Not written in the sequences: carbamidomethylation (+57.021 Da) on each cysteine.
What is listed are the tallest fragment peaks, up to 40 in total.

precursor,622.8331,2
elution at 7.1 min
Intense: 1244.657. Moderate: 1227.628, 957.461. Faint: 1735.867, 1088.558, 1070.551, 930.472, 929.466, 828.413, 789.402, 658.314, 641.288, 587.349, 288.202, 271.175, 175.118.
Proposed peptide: RGLESDVAELR (prob. 99%)
PTMs: none; Monoisotopic mass: 1243.6521 Da; Precursor error: -0.3 ppm; Explained intensity: 92%; Bonds covered: 6 of 10; Neutral mass: 1243.652 Da; Residues whose order the peaks leave open: G2-E4, S5-D6, V7-A8
Peak assignments:
175.118 → y(1)
271.175 → y(2)-NH3
288.202 → y(2)
587.349 → y(5)
641.288 → b(6)-NH3
658.314 → b(6)
789.402 → y(7)
828.413 → b(8)
929.466 → a(9)
930.472 → a(9) M+1
957.461 → b(9)
1070.551 → b(10)
1088.558 → y(10)
1244.657 → precursor

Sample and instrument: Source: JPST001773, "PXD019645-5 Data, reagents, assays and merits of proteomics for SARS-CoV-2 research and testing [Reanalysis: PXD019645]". Enzyme: trypsin. Spectra were acquired on Orbitrap Fusion Lumos.